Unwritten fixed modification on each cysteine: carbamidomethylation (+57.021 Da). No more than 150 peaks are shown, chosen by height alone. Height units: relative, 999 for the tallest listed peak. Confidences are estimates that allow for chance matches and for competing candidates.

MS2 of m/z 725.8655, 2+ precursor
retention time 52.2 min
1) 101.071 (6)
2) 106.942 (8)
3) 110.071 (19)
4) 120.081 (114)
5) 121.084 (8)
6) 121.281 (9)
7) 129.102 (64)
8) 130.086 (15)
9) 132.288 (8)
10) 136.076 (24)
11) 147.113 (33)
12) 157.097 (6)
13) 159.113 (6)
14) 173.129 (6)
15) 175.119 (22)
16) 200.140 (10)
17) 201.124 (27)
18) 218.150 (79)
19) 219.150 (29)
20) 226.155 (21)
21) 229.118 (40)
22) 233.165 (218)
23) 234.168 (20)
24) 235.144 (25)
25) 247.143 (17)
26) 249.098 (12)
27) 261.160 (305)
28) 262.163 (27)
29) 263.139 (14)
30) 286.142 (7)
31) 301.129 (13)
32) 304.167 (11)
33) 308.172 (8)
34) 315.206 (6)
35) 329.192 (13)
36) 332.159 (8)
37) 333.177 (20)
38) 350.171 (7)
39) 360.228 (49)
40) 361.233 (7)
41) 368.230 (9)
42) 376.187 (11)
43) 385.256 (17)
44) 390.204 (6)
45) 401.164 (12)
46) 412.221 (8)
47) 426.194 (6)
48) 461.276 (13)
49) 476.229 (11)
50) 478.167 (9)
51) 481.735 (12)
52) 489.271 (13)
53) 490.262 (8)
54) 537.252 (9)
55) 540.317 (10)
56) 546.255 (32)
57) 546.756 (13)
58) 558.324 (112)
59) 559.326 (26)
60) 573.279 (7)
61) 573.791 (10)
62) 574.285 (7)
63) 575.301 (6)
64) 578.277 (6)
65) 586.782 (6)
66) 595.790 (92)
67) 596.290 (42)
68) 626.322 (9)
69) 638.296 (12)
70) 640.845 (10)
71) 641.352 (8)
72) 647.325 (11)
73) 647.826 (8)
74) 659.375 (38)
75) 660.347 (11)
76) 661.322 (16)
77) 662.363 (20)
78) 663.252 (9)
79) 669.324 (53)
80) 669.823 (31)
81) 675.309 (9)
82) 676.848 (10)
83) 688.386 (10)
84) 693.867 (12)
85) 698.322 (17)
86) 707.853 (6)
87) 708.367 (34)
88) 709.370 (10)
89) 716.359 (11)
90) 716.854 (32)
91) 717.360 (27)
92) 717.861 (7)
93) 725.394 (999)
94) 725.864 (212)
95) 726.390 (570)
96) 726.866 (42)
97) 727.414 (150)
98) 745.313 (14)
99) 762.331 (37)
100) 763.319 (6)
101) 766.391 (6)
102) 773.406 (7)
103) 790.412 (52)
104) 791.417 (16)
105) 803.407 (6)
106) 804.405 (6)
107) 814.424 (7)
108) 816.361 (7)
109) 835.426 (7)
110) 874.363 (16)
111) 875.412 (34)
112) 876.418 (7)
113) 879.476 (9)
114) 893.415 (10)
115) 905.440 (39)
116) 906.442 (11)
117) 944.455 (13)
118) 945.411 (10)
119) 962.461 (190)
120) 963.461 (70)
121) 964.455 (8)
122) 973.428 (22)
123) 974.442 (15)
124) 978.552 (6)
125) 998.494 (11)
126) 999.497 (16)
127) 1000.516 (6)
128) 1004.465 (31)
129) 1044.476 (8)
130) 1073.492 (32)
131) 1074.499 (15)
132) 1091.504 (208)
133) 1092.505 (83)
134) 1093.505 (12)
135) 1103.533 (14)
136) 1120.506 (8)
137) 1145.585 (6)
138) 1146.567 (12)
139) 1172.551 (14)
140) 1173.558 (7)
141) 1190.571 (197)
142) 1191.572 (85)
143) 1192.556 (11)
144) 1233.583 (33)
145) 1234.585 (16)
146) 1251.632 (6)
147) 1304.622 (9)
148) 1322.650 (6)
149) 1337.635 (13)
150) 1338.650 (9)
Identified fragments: 120.081 imm. F; 121.084 imm. F M+1; 129.102 y1-H2O; 130.086 y1-NH3; 147.113 y1; 200.140 y2-H2O; 201.124 y2-NH3; 218.150 y2; 219.150 int(FV-CO); 226.155 int(PK); 229.118 int(VE); 233.165 a2; 234.168 a2 M+1; 247.143 int(FV); 261.160 b2; 262.163 b2 M+1; 286.142 int(VEG); 333.177 y3; 360.228 b3; 361.233 b3 M+1; 376.187 int(FVE); 401.164 int(VEGD); 412.221 int(PKDA); 461.276 y4; 481.735 y9++; 489.271 b4; 537.252 y10-H2O++; 540.317 y5-H2O; 546.255 y10++; 546.756 y10++ M+1; 558.324 y5; 559.326 y5 M+1; 586.782 y11-H2O++; 595.790 y11++; 596.290 y11++ M+1; 659.375 y6; 661.322 b6; 669.324 y12++; 669.823 y12++ M+1; 716.854 precursor-H2O++; 717.360 precursor-H2O++ M+1; 717.861 precursor-H2O++ M+2; 725.864 precursor++; 790.412 y7; 791.417 y7 M+1; 893.415 b8; 905.440 y8; 906.442 y8 M+1; 944.455 y9-H2O; 962.461 y9; 963.461 y9 M+1; 1073.492 y10-H2O; 1074.499 y10-H2O M+1; 1091.504 y10; 1092.505 y10 M+1; 1093.505 y10 M+2; 1172.551 y11-H2O; 1173.558 y11-H2O M+1; 1190.571 y11; 1191.572 y11 M+1; 1233.583 b11; 1234.585 b11 M+1; 1304.622 b12; 1337.635 y12; 1338.650 y12 M+1
Best candidate: LFVEGDMTPKDAK
Chance of being right: 0.99
PTMs: none
Mass error: -0.6 ppm
Intensity explained: 53%
Cleavages seen: 12 of 12
Precursor neutral mass: 1449.716 Da
Stretches of unproven order: none

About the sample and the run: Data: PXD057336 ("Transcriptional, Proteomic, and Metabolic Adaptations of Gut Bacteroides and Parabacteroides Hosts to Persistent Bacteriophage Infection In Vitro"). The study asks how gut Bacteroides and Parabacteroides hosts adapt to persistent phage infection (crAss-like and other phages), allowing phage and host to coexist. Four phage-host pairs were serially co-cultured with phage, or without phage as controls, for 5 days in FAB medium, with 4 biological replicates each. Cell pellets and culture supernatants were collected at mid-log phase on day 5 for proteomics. Enzymatic digestion was performed using trypsin. Setup: Orbitrap Exploris 480, HCD.